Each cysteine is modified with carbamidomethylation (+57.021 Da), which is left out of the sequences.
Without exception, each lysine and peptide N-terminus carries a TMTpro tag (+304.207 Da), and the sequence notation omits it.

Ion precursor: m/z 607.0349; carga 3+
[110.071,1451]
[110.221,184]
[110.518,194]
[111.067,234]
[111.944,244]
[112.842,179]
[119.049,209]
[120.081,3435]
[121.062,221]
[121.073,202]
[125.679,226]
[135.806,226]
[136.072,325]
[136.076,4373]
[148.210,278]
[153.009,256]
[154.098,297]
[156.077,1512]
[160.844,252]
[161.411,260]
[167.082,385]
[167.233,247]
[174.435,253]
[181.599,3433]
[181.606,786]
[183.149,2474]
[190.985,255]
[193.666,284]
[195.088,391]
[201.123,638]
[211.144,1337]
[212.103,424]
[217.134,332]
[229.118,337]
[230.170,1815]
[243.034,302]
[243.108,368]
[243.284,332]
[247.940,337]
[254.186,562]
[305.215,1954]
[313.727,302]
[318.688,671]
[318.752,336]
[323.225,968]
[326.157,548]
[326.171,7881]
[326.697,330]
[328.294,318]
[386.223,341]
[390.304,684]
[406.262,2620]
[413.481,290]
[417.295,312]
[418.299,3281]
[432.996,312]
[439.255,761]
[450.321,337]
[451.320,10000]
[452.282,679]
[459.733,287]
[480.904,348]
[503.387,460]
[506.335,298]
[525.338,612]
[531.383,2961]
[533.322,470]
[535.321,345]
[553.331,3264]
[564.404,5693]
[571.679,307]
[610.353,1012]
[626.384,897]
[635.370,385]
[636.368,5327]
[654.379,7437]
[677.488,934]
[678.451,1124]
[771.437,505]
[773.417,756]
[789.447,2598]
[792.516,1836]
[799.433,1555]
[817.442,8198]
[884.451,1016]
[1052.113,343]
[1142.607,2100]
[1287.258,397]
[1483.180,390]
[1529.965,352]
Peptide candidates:
1. TFTYPLDLIK, confident, 99%
Calculated mass: 1818.0788 Da; Precursor error: +2.2 ppm; Matched intensity: 67%; Protein: Mitochondrial thiamine pyrophosphate carrier (Slc25a19, Q9DAM5); Species: Mus musculus; Precursor neutral mass: 1818.083 Da
Explained peaks: y1 = 451.320 | b4 = 817.442 | internal-PLD = 326.171 | b3 = 654.379 | y2 = 564.404 | b3-H2O = 636.368 | immonium Y = 136.076 | immonium F = 120.081 | b2 = 553.331 | b1 = 406.262 | a4 = 789.447 | internal-PL-CO = 183.149 | b7 = 1142.607 | whole tag = 305.215 | y4 = 792.516 | b4-H2O = 799.433 | internal-PL = 211.144 | y3 = 677.488 | a3 = 626.384 | internal-PLDL = 439.255 | internal-LD-CO = 201.123 | a2 = 525.338 | b2-H2O = 535.321 | internal-LD = 229.118

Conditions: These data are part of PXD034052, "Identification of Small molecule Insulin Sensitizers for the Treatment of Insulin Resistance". Source species: Mus musculus. Proteins were subjected to digestion with trypsin. Tandem mass spectra were obtained on Orbitrap Eclipse by means of HCD fragmentation.